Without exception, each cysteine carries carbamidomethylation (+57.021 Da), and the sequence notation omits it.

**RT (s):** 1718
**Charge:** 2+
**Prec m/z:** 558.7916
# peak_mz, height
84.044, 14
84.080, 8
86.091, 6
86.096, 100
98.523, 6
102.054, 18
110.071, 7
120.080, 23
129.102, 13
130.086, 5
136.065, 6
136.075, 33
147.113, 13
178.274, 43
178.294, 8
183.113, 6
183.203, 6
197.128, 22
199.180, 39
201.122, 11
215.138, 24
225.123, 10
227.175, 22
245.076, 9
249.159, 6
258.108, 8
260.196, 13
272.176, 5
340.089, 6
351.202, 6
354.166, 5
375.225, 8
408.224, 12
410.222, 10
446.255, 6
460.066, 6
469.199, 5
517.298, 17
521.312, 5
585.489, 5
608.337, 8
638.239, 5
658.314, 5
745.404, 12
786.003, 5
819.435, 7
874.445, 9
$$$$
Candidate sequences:
1) ELEDIAADIK [99%]
Modifications: none
Theoretical neutral mass: 1115.5710 Da
Precursor error: -2.1 ppm
Cleavages seen: 7 of 9
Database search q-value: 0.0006
Organism: Homo sapiens
Order taken from the database: E1-L2, D4-I5
Peak labels: imm. E-H2O = 84.044 | imm. K-NH3 = 84.080 | imm. L/I = 86.096 | a1+ = 102.054 | y1-H2O+ = 129.102 | y1-NH3+ = 130.086 | y1+ = 147.113 | a2+ = 215.138 | b2-H2O+ = 225.123 | internal AAD = 258.108 | y2+ = 260.196 | b3-H2O+ = 354.166 | y3+ = 375.225 | y4+ = 446.255 | b4-H2O+ = 469.199 | y5+ = 517.298 | y7+ = 745.404 | y8+ = 874.445

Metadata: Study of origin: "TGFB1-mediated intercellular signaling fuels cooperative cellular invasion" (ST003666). The sample was taken from Homo sapiens. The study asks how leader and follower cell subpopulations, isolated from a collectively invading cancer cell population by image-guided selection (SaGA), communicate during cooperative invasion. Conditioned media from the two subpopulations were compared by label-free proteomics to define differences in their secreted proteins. Digestion was done with trypsin. The fragmentation method was HCD, and the measurements were made on Thermo Orbitrap Fusion Lumos Tribrid.